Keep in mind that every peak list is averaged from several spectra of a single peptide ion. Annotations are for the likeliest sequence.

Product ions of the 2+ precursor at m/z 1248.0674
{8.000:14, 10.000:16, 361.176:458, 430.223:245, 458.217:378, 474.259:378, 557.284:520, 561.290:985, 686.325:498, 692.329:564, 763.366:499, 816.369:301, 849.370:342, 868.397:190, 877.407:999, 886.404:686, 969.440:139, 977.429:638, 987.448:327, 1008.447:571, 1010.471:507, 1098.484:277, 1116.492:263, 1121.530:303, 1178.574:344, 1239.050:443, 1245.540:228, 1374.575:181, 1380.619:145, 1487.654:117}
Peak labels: 361.176 = y3 +ADR; 474.259 = y4 +L; 561.290 = y5 +S; 692.329 = y6 +M; 763.366 = y7 +A; 877.407 = y8 +N; 1008.447 = y9 +M; 1121.530 = y10 +L; 458.217 = b5; 557.284 = b6 +V; 686.325 = b7 +E; 886.404 = b9 +EA; 987.448 = b10 +T; 1116.492 = b11 +E; 1245.540 = b12 +E; 1374.575 = b13 +E; 1487.654 = b14 +L; 868.397 = b9-H2O; 969.440 = b10-H2O; 1098.484 = b11-H2O; 430.223 = a5; 1239.050 = precursor-H2O^2+
Rank 1: ATDGIVEEATEEELMNAMSLADR
ID confidence: 0.99
PTMs: none
Formula: C101H167N27O42S2
Share of listed intensity explained: 80%

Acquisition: Organism of origin: Zea mays. Fragmentation was done with CID.